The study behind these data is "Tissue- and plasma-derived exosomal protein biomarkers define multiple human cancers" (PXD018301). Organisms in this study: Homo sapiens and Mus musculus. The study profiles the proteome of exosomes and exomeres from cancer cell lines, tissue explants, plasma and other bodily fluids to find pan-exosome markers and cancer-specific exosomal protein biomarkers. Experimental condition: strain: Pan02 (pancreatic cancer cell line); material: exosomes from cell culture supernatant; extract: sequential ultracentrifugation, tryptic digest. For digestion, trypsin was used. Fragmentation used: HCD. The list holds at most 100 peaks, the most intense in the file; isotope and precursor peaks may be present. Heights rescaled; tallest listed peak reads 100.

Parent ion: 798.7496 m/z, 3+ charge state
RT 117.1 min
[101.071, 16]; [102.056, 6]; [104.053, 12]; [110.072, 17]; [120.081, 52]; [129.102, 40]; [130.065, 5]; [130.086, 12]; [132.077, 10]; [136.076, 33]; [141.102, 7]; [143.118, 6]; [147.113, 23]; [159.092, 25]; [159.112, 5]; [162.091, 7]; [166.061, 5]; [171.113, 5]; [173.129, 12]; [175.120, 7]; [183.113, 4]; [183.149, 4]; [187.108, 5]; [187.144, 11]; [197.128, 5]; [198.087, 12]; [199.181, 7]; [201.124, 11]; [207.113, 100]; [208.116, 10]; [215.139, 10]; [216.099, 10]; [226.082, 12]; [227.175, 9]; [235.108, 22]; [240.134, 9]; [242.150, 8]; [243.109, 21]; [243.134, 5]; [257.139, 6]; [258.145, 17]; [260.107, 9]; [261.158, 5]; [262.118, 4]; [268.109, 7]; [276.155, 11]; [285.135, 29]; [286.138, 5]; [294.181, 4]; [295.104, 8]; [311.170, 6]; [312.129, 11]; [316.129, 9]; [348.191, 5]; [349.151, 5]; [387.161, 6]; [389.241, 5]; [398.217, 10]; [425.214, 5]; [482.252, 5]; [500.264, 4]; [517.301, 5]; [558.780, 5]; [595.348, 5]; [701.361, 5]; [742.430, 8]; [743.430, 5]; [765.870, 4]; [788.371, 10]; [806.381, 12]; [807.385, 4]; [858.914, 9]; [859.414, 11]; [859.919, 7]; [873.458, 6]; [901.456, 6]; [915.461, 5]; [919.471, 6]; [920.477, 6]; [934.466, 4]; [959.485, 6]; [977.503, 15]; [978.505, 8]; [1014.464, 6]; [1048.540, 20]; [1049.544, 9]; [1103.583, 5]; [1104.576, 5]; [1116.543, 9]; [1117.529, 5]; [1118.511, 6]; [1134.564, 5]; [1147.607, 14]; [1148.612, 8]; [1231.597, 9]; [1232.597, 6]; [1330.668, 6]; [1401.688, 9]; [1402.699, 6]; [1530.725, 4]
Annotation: 101.071 -> immonium Q, 110.072 -> immonium H, 120.081 -> immonium F, 129.102 -> y(1)-H2O, 130.086 -> y(1)-NH3, 136.076 -> immonium Y, 147.113 -> y(1), 159.092 -> y(3)-H2O²⁺, 198.087 -> internal AGS-H2O, 216.099 -> internal AGS, 240.134 -> internal LGS-H2O, 257.139 -> a(2), 258.145 -> internal LGS, 285.135 -> b(2), 286.138 -> b(2) isotope, 348.191 -> internal LFS, 398.217 -> b(3), 558.780 -> b(10)-H2O²⁺, 595.348 -> y(5), 788.371 -> b(7)-H2O, 806.381 -> b(7), 807.385 -> b(7) isotope, 901.456 -> b(8)-H2O, 919.471 -> b(8), 920.477 -> b(8) isotope, 959.485 -> y(9)-H2O, 977.503 -> y(9), 978.505 -> y(9) isotope, 1048.540 -> y(10), 1049.544 -> y(10) isotope, 1116.543 -> b(10)-H2O, 1117.529 -> b(10)-NH3, 1134.564 -> b(10), 1147.607 -> y(11), 1148.612 -> y(11) isotope
Possible peptides:
1) FHLGSYTIQSIVAGSTHLFSTK - near certain
Modifications: none | Molecular formula: C110H168N28O32 | Calculated monoisotopic mass: 2393.2379 Da | Precursor error: -4.6 ppm | Share of listed intensity explained: 46% | Bonds covered: 10 of 21 | Species: Mus musculus | Neutral mass: 2393.227 Da